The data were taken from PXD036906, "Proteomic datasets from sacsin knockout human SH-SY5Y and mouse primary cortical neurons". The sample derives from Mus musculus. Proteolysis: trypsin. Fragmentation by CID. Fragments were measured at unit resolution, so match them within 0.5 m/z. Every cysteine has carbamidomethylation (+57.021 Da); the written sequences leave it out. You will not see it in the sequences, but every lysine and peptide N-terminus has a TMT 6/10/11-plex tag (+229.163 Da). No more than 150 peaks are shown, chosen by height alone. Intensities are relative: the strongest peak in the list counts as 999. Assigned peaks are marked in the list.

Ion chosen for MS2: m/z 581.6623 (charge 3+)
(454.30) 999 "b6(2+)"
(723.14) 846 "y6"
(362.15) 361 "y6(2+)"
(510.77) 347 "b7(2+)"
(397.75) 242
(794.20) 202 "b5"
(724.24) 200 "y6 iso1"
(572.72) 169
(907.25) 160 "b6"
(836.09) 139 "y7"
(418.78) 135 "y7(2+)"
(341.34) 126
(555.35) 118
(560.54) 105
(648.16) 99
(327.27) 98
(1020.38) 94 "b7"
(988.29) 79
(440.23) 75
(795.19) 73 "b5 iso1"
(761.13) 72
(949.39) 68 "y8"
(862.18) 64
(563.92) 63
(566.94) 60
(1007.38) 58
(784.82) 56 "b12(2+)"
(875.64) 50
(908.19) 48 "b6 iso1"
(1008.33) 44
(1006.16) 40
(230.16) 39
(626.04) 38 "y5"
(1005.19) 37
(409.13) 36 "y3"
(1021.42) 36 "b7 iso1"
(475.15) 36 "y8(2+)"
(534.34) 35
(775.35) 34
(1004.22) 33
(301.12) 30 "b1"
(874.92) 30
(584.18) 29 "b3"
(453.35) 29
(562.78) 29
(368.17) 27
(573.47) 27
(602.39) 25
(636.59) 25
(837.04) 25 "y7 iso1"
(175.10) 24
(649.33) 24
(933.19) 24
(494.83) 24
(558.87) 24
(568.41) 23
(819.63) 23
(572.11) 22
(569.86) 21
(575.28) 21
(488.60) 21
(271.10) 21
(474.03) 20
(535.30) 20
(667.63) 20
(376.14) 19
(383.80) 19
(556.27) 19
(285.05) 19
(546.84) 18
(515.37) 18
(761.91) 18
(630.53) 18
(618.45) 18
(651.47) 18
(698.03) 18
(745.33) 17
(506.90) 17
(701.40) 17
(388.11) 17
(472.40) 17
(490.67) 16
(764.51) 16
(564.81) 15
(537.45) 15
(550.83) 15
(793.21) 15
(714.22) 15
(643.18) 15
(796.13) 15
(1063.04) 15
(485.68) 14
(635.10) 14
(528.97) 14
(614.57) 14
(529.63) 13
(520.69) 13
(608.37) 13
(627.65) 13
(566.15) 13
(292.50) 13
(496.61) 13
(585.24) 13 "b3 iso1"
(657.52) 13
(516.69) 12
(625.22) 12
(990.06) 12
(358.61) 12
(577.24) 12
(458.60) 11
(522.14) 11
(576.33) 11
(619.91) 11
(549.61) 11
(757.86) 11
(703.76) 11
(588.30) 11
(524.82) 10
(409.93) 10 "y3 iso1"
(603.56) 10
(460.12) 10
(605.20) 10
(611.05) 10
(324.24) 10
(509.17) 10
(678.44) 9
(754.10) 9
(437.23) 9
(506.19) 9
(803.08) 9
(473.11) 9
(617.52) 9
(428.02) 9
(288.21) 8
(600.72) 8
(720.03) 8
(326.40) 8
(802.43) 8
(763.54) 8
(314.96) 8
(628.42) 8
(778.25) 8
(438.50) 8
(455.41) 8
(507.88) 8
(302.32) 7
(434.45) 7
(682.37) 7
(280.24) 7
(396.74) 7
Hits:
- APWPLILPGCPHR (firm)
PTMs: only the fixed ones
Calculated monoisotopic mass: 1741.9653 Da
Matched intensity: 55%
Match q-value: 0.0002
Species: Mus musculus
Precursor neutral mass: 1741.965 Da
Residues the ladder does not order: P2-W3, P4-L5, G9-C10, P11-H12